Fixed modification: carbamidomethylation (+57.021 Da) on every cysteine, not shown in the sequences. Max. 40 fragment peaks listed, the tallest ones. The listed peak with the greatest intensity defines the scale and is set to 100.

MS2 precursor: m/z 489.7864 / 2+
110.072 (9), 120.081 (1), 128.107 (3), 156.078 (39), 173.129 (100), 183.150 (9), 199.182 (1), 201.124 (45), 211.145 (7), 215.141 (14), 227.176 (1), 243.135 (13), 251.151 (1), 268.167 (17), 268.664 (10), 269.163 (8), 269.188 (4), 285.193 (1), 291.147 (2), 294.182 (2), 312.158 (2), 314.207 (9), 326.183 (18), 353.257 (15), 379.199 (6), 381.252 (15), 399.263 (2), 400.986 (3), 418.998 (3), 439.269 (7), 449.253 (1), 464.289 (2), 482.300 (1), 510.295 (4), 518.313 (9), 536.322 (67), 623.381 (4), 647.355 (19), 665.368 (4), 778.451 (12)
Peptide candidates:
1. SLLEPLGLH (prob. 99%)
Modified residues: none | Theoretical neutral mass: 977.5546 Da | Precursor error: +3.7 ppm | Bond coverage: 7 of 8 | Neutral mass: 977.558 Da
Marked peaks: 110.072: H immonium | 156.078: y1 | 173.129: a2 | 183.150: int(PL-CO) | 199.182: int(LL-CO) | 201.124: b2 | 211.145: int(PL) | 215.141: int(LE-CO) | 227.176: int(LL) | 243.135: int(LE) | 251.151: y2-H2O | 268.167: int(PLG) | 268.664: y5++ | 269.163: y2 | 314.207: b3 | 326.183: y3 | 381.252: int(PLGL) | 439.269: y4 | 536.322: y5 | 647.355: y6-H2O | 665.368: y6 | 778.451: y7

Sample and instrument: The sample material stems from Homo sapiens. The data were collected using HCD fragmentation.